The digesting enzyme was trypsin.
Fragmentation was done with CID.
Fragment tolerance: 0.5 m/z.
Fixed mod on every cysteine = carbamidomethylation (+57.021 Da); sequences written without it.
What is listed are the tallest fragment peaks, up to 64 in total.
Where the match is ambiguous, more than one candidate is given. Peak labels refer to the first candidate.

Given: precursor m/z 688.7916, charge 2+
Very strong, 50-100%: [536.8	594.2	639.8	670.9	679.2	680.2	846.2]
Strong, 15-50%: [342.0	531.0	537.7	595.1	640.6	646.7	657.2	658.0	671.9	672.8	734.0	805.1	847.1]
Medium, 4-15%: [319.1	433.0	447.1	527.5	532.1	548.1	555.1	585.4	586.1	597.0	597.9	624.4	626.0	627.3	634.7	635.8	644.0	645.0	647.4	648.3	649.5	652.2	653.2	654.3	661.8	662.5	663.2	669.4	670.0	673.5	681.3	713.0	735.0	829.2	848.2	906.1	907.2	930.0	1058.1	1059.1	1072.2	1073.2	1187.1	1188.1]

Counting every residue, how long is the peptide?
13 amino acid residues.

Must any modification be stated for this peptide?
Yes: acetylation on the N-terminus and oxidation on M1.

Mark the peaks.
319.1,y3
447.1,y5
548.1,y6
662.5,y7
846.2,y9
1072.2,y11
536.8,y11++
594.2,y12++
531.0,b4
829.2,b7
1058.1,b10
532.1,b4 isotope
847.1,y9 isotope
1073.2,y11 isotope

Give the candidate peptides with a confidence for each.
[Acetyl]-M[Oxidation]DPEPSNTGAGSR
Confidence: firm, 99%

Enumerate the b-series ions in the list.
b4, b7 and b10.